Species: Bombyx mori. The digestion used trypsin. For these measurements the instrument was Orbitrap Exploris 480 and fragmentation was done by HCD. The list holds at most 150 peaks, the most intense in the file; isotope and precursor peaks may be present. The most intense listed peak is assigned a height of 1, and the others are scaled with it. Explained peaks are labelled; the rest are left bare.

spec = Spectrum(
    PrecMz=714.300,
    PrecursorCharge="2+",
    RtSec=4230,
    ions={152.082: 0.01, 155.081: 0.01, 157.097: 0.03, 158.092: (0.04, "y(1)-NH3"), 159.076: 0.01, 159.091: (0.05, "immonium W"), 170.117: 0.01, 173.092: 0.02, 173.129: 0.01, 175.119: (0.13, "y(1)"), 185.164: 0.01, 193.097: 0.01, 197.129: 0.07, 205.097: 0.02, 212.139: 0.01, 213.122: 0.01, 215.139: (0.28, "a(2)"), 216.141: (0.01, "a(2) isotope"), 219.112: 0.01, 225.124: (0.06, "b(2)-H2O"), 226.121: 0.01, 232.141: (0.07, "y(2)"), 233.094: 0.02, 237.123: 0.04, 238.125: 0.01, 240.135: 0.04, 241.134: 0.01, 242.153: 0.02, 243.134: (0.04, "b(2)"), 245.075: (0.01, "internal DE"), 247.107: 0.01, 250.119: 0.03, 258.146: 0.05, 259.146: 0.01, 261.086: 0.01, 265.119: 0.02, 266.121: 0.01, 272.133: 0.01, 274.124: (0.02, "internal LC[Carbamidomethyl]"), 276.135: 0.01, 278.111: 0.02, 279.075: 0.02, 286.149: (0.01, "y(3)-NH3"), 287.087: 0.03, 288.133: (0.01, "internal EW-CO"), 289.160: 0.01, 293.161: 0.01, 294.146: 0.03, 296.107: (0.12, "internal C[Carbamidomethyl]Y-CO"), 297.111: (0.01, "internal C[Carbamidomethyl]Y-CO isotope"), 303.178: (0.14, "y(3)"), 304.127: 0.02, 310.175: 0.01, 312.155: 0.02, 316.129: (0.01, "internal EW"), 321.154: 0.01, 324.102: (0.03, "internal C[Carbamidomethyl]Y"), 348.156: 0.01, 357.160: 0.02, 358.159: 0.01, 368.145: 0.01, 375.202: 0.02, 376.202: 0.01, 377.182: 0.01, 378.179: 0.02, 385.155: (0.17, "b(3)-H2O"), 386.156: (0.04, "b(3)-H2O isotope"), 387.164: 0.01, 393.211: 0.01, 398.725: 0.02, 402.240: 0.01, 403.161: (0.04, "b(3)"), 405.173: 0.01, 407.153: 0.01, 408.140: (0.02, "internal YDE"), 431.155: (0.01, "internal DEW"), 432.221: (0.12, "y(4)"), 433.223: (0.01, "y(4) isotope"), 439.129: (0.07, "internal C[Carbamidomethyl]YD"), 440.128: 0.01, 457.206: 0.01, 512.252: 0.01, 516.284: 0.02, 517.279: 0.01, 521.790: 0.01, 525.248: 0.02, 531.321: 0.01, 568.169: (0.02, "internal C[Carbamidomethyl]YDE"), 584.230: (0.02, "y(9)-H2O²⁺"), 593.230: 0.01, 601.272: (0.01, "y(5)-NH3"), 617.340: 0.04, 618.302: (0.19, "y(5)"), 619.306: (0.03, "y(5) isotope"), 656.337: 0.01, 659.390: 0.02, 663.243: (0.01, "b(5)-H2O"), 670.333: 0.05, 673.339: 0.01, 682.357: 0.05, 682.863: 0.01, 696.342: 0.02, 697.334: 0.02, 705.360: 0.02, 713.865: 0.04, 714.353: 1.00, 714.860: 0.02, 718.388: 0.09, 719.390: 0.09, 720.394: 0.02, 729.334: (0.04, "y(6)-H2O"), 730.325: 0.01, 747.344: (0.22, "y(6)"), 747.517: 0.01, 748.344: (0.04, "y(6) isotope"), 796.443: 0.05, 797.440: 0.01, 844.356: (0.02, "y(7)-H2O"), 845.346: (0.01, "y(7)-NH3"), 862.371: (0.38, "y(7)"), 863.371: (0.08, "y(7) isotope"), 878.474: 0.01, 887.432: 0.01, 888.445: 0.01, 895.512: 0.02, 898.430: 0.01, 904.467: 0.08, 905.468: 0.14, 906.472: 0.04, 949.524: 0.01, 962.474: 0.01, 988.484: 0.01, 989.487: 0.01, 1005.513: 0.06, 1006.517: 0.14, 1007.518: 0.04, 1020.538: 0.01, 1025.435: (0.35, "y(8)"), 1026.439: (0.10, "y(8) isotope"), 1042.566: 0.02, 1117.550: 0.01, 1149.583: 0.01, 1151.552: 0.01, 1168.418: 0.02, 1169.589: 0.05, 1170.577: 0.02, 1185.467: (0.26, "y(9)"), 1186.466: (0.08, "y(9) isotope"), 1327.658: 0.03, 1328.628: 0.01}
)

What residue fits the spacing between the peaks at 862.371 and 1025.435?
The spacing of 163.064 matches tyrosine (Y), whose residue mass is 163.063.

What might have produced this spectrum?
- ELC[Carbamidomethyl]YDEWEAGR - 99%